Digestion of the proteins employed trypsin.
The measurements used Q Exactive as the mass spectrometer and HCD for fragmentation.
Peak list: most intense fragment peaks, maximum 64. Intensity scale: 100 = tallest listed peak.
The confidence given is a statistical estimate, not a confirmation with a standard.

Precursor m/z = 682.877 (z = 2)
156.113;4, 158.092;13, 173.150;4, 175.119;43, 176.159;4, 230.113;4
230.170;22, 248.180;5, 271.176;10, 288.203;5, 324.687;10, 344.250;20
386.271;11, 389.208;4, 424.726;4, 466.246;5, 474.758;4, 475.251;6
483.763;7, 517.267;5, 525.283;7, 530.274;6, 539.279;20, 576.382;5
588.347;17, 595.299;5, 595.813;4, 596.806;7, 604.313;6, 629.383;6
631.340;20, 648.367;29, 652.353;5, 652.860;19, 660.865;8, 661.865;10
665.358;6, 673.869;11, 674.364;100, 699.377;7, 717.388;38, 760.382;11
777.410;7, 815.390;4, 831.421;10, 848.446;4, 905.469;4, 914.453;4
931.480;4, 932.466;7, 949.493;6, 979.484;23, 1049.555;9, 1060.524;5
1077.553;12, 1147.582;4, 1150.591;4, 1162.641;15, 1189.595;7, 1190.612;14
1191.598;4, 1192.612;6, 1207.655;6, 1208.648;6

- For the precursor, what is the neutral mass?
  That works out to 1363.739 Da: (m/z − 1.00728) × 2.

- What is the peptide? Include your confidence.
  [TMT6plex]-RFDEATQLR - 99%

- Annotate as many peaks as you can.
  y1-NH3: 158.092
y1: 175.119
int. TQ: 230.113
tag ion: 230.170
y2-NH3: 271.176
y2: 288.203
b1: 386.271
b4++: 389.208
b5++: 424.726
b6-H2O++: 466.246
b6++: 475.251
b7-H2O++: 530.274
b7++: 539.279
y5: 588.347
b3-NH3: 631.340
b3: 648.367
parent-H2O++: 673.869
parent-NH3++: 674.364
y6-H2O: 699.377
y6: 717.388
b4-NH3: 760.382
b4: 777.410
y7-NH3: 815.390
b5-NH3: 831.421
b5: 848.446
b6-H2O: 931.480
b6-NH3: 932.466
b6: 949.493
y8: 979.484
a7: 1049.555
b7-NH3: 1060.524
b7: 1077.553

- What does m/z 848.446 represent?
  The ion b5 gives the peak at m/z 848.446; it corresponds to the first 5 residues (RFDEA), charge 1+.

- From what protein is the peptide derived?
  ATP-dependent 6-phosphofructokinase, liver type (PFKL, P17858), residues 366 to 374.

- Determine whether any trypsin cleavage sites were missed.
  The enzyme failed to cut after R1, giving a count of 1.